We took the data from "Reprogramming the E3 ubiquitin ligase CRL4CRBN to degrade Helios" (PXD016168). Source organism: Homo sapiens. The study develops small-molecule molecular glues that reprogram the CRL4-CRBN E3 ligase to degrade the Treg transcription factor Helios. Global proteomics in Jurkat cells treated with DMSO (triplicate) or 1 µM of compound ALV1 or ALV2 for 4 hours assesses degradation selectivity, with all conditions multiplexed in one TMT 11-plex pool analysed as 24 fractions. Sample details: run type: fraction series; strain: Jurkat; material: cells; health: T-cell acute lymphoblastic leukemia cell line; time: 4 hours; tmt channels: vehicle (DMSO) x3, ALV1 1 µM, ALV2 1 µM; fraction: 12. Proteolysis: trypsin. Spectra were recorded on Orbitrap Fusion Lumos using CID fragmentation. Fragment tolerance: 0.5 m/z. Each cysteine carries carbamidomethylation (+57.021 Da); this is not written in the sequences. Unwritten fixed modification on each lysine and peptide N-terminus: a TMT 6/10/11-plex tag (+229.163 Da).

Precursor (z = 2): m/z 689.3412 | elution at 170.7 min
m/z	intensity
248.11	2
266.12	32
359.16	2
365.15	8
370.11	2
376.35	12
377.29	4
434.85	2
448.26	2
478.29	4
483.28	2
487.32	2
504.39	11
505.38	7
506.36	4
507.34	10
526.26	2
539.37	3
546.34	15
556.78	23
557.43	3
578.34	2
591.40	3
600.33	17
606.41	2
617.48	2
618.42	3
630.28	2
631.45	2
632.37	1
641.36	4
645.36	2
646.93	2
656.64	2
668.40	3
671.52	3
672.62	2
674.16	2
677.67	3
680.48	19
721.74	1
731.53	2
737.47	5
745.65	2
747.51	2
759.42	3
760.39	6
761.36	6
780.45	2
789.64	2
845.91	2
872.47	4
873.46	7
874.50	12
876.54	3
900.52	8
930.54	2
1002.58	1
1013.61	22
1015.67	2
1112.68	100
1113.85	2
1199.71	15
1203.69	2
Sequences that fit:
1) FATGMYLVSC (secure)
Calculated monoisotopic mass: 1376.6671 Da | Explained intensity: 53% | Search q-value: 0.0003 | Source protein: F-BAR domain only protein 1 (FCHO1, O14526) | Protein positions: 880-889
Peak annotations:
248.11	2	y2-H2O
266.12	32	y2
359.16	2	n/a
365.15	8	y3
370.11	2	n/a
376.35	12	n/a
377.29	4	b1
434.85	2	n/a
448.26	2	n/a
478.29	4	y4
483.28	2	n/a
487.32	2	n/a
504.39	11	n/a
505.38	7	n/a
506.36	4	n/a
507.34	10	n/a
526.26	2	n/a
539.37	3	n/a
546.34	15	n/a
556.78	23	n/a
557.43	3	n/a
578.34	2	n/a
591.40	3	n/a
600.33	17	n/a
606.41	2	b4
617.48	2	n/a
618.42	3	n/a
630.28	2	n/a
631.45	2	n/a
632.37	1	n/a
641.36	4	y5
645.36	2	n/a
646.93	2	n/a
656.64	2	n/a
668.40	3	n/a
671.52	3	n/a
672.62	2	n/a
674.16	2	n/a
677.67	3	n/a
680.48	19	precursor-H2O++
721.74	1	n/a
731.53	2	n/a
737.47	5	b5
745.65	2	n/a
747.51	2	n/a
759.42	3	n/a
760.39	6	n/a
761.36	6	n/a
780.45	2	n/a
789.64	2	n/a
845.91	2	n/a
872.47	4	a6
873.46	7	n/a
874.50	12	n/a
876.54	3	n/a
900.52	8	b6
930.54	2	n/a
1002.58	1	n/a
1013.61	22	b7
1015.67	2	n/a
1112.68	100	b8
1113.85	2	b8 M+1
1199.71	15	b9
1203.69	2	n/a